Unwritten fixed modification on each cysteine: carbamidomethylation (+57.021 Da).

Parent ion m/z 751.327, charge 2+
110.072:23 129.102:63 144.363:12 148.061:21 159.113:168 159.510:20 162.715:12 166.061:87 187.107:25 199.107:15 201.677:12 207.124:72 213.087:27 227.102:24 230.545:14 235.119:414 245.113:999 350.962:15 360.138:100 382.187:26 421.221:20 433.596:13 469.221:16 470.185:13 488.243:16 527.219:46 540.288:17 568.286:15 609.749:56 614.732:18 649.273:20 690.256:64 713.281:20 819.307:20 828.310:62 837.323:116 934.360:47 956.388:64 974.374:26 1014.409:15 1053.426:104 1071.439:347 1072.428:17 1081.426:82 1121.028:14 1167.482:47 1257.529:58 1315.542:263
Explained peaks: 110.07 is imm(H) | 148.06 is y1 | 159.11 is a2 | 187.11 is b2 | 207.12 is int PH-CO | 213.09 is int DP | 227.10 is y2-H2O | 235.12 is int PH | 245.11 is y2 | 360.14 is y3 | 382.19 is int PHF | 421.22 is b4 | 469.22 is int PHFS | 540.29 is a5 | 568.29 is b5 | 609.75 is y10++ | 649.27 is y11-H2O++ | 934.36 is y8 | 1014.41 is b9 | 1081.43 is y9 | 1257.53 is b11 | 1315.54 is y11
Best match: SVPHFSDEDKDPE
P(correct): 99%
PTMs: none
Bond coverage: 8 of 12
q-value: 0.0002
From protein: Neuroendocrine protein 7B2 (SCG5, P05408)
Order not shown by the fragments: S1-V2, S6-D9

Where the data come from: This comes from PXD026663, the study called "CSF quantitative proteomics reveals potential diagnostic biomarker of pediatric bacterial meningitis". This one is from Homo sapiens. Recorded for this sample: material: cerebrospinal fluid. Proteolysis: trypsin. For these measurements the instrument was Q Exactive. Multiply charged fragments may be listed at their singly charged m/z, since the data were charge-deconvoluted.